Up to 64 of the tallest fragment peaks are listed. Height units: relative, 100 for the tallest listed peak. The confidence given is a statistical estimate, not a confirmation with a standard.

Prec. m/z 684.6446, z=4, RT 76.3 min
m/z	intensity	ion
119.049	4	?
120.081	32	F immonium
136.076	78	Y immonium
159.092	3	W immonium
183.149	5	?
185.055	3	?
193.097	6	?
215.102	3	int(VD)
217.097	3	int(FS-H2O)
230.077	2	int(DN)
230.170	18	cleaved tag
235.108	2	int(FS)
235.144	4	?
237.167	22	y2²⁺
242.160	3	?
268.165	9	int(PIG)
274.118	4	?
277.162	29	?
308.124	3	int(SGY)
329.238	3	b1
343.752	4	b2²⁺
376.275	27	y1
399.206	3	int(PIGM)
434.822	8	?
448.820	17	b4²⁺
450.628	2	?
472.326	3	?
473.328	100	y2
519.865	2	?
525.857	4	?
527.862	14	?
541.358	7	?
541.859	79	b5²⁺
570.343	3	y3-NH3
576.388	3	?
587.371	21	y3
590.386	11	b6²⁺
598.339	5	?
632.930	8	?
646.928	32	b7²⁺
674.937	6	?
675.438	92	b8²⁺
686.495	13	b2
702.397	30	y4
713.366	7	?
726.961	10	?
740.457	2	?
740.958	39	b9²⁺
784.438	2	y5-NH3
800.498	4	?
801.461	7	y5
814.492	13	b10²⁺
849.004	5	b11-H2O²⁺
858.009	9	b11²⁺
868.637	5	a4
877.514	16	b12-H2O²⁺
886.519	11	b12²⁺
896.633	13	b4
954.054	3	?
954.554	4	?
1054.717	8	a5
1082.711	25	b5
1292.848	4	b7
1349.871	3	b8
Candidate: (+229.16)-VK(+229.16)PIWPIGMFSGYVDNPK(+229.16) (99%)
Modified residues: a TMT 6/10/11-plex tag on the N-terminus, a TMT 6/10/11-plex tag on K2 and a TMT 6/10/11-plex tag on K18; Molecular formula: C122[13C]12H206N25[15N]3O30S; Theoretical neutral mass: 2734.5489 Da; Precursor error: +0.1 ppm; Explained intensity: 84%; Source protein: Acyl-coenzyme A synthetase ACSM2, mitochondrial (Acsm2, Q8K0L3); Residues the ladder does not order: P3-I4

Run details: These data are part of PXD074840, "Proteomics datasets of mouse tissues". Species: Mus musculus. Sample details: strain: C57BL/6N; sex: male and female mixed in TMT set. The protease used was trypsin. Recorded with HCD fragmentation (instrument: Orbitrap Exploris 240).